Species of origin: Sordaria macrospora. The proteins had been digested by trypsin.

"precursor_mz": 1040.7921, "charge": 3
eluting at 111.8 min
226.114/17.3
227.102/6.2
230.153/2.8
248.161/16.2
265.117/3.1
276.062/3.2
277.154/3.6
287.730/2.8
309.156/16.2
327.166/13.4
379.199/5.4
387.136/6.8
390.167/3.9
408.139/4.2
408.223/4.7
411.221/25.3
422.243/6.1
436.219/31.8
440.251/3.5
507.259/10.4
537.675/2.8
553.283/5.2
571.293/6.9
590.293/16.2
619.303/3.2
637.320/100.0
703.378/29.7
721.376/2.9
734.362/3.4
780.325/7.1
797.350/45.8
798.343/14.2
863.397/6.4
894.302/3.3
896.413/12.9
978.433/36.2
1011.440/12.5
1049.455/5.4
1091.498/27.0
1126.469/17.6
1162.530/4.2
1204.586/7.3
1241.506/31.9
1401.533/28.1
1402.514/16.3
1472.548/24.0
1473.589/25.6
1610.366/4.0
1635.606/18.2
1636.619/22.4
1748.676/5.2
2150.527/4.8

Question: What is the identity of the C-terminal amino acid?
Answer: K, that is, lysine.

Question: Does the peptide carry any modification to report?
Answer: Yes, this peptide carries cyclisation to pyroglutamate on the N-terminus, carbamidomethylation on C17 and carbamidomethylation on C22.

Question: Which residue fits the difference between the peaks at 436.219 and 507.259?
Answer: Gap of 71.040 observed, consistent with residue mass 71.037 for alanine (A).

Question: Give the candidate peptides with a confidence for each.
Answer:
  [Gln->pyro-Glu]-QVAPGATLMYEDILYAC[Carbamidomethyl]DDDVC[Carbamidomethyl]PEYTK - 99%

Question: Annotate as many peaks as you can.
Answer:
* 637.320 = y5
* 797.350 = y6
* 1241.506 = y10
* 436.219 = b5
* 703.378 = b8-H2O
* 1401.533 = y11
* 411.221 = y3
* 1472.548 = y12
* 1636.619 = y13 isotope
* 1635.606 = y13
* 1126.469 = y9
* 248.161 = y2
* 590.293 = b7-H2O
* 327.166 = int(PGAT)
* 896.413 = y7
* 1011.440 = y8
* 507.259 = b6
* 780.325 = y6-NH3
* 571.293 = int(PGATLM)
* 387.136 = int(C[Carbamidomethyl]PE)
* 227.102 = int(PE)
* 379.199 = b4
* 408.223 = a5
* 408.139 = int(YED)
* 390.167 = y6-H2O++
* 277.154 = int(LY)
* 440.251 = int(PGATL)
* 619.303 = y5-H2O
* 265.117 = b3-NH3
* 721.376 = b8
* 230.153 = y2-H2O

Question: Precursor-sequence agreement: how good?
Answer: We calculate m/z 1040.7889, so the error is +3.0 ppm.

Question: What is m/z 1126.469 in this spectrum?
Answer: Ion: y9. m/z: 1126.469. Corresponds to the last 9 residues (DDVCPEYTK), charge 1+.

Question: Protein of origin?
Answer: Uncharacterized protein (SMACR_01267, A0A8S9A063), residues 655 to 681.

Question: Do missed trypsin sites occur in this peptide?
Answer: Zero.